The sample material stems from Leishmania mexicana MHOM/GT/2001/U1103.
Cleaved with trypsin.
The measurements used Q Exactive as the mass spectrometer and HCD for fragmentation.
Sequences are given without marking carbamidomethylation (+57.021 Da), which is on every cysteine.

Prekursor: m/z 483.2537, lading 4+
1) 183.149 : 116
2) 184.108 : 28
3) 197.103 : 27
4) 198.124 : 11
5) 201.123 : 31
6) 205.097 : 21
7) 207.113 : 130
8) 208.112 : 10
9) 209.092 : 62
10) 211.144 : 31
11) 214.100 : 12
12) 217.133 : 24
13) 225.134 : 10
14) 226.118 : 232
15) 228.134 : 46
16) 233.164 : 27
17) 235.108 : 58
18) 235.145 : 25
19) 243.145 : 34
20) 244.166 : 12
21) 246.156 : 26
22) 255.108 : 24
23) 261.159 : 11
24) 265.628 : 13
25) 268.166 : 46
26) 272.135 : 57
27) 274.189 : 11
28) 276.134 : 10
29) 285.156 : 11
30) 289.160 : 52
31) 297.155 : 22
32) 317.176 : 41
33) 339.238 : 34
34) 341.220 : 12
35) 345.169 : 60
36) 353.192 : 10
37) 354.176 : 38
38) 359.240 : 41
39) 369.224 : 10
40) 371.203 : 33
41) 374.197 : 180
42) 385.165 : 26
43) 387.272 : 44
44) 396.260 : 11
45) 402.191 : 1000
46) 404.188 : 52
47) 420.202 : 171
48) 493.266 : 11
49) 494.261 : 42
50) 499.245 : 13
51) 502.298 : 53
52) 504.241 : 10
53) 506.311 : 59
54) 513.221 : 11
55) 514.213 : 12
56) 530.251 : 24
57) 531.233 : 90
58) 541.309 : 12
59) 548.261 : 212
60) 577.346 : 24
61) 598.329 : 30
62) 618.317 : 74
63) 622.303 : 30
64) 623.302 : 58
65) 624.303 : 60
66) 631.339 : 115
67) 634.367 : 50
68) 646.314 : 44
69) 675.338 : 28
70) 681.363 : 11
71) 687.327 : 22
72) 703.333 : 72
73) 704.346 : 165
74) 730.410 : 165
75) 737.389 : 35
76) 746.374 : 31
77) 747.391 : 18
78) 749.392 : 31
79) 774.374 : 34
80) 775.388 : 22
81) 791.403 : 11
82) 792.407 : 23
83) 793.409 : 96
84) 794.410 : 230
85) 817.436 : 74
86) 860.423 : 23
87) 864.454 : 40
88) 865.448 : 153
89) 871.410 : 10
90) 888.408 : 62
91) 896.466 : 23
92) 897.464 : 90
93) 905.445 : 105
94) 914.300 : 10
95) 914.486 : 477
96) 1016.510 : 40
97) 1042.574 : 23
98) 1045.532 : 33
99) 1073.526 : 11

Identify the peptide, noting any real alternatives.
RGMGPFGANKPIGVQMNR
Estimated confidence: 99%

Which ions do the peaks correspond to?
- 402.191: b4
- 914.486: y8
- 548.261: y4
- 374.197: a4
- 420.202: y3
- 704.346: y6
- 183.149: int. PI-CO
- 793.409: y15²⁺
- 897.464: y8-NH3
- 531.233: y4-NH3
- 618.317: a6
- 817.436: y7
- 703.333: b7
- 888.408: b9
- 345.169: b3
- 272.135: y2-NH3
- 289.160: y2
- 228.134: int. VQ
- 268.166: int. PIG
- 646.314: b6
- 317.176: a3
- 1016.510: b10
- 243.145: int. NK
- 774.374: b8
- 339.238: int. KPI
- 371.203: int. GANK
- 211.144: int. PI
- 746.374: a8
- 675.338: a7
- 197.103: b2-NH3
- 385.165: b4-NH3
- 530.251: y4-H2O
- 860.423: a9
- 1042.574: y9
- 687.327: y6-NH3
- 205.097: int. FG
- 747.391: b15-NH3²⁺
- 499.245: b5
- 285.156: int. GVQ
- 396.260: int. KPIG
- 276.134: int. FGA
Another precursor seems to contribute: AYVEDIVR, charge 2, m/z 482.76; its peaks: b2 235.108, y2 274.189, y3 387.272, y4 502.298, y5 631.339, y6 730.410